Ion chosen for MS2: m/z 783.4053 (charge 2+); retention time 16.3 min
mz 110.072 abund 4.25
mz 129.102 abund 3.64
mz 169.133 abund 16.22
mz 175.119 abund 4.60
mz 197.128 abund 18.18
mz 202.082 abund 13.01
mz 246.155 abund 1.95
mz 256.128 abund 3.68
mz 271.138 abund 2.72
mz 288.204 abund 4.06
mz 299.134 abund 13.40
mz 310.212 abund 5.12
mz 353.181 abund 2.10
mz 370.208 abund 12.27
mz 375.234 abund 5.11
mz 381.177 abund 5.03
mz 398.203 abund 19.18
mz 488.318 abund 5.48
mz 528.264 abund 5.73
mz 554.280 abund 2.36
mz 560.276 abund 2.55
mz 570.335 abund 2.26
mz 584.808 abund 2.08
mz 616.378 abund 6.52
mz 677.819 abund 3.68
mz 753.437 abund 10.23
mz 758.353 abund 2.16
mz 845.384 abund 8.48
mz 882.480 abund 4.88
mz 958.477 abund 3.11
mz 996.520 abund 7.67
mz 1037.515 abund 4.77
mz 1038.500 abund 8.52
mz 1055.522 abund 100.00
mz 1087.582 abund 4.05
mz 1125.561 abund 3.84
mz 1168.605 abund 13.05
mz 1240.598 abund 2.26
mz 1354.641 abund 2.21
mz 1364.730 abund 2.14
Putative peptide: SNPVIPISSSNHSAR [confident, 99%]
Modifications: none
Theoretical neutral mass: 1564.7958 Da
Error: +0.2 ppm
Explained intensity: 78%
Cleavages seen: 9 of 14
From protein: CCR4-NOT transcription complex subunit 4 (Cnot4, Q8BT14)
Taxon: Mus musculus
Neutral mass: 1564.796 Da
Annotation: 1055.522 (y10), 398.203 (b4), 197.128 (int PV), 169.133 (int PV-CO), 299.134 (b3), 1168.605 (y11), 202.082 (b2), 370.208 (a4), 1038.500 (y10-NH3), 845.384 (y8), 528.264 (y10 2+), 310.212 (int PVI), 381.177 (b4-NH3), 1037.515 (y10-H2O), 175.119 (y1), 110.072 (imm(H)), 958.477 (y9), 271.138 (a3), 758.353 (y7), 1364.730 (y13), 584.808 (y11 2+), 246.155 (y2)

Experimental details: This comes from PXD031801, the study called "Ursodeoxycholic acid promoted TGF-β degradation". The specimen is from Mus musculus. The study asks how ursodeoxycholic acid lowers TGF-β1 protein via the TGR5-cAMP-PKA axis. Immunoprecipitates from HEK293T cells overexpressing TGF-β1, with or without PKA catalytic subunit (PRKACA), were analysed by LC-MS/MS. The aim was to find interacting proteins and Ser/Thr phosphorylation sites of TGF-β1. The proteins underwent trypsin digestion. Instrument: Orbitrap Fusion Lumos; fragmentation: HCD.